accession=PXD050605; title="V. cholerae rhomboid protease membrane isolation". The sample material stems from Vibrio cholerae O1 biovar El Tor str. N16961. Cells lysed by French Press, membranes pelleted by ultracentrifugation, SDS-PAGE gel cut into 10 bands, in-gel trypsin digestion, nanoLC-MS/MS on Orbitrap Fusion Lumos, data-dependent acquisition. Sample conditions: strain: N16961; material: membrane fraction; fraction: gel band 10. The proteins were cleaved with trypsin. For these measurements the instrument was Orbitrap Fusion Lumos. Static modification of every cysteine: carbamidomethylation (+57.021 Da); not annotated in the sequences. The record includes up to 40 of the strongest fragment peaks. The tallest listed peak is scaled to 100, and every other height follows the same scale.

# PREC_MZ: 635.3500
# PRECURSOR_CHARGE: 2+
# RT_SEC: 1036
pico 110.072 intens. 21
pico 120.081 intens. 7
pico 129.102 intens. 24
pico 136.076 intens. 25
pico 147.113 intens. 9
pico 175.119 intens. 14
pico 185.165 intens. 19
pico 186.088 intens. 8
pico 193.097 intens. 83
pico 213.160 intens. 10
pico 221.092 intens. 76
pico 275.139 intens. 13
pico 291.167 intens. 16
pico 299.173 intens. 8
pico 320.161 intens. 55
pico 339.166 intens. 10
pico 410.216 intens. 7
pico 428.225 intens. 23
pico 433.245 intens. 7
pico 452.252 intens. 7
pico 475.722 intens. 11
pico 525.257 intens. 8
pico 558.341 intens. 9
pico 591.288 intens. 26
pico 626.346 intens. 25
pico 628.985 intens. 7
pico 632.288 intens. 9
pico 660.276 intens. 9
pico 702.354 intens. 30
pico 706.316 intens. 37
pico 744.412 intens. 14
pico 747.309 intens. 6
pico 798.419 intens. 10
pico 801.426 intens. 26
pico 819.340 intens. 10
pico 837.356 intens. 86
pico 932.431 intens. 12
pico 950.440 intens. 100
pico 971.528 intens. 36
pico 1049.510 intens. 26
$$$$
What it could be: {"QGIGLVAQQAER": "90%"}
Formula: C53H92N18O18
Precursor mass error: +1.4 ppm
Bond coverage: 5 of 11
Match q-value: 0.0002
Protein: Biopolymer transport protein ExbB-related protein (VC_1547, Q9KRT8)
Order not fixed by the main ion series: Q1-G2, G4-L5, A7-E11
Assignments:
  175.119 y1
  186.088 b2
  299.173 b3
  339.166 b4-NH3
  452.252 b5-NH3
  626.346 prec-H2O 2+
  702.354 y6
  801.426 y7
  971.528 y9
Probable second peptide in the scan: GYVLMDYHSGK/2 at m/z 635.30, with y1 147.113, b2 221.092, y3 291.167, b3 320.161, y4 428.225, b4 433.245, y5 591.288, y6 706.316, y7 837.356, y8 950.440, y9 1049.510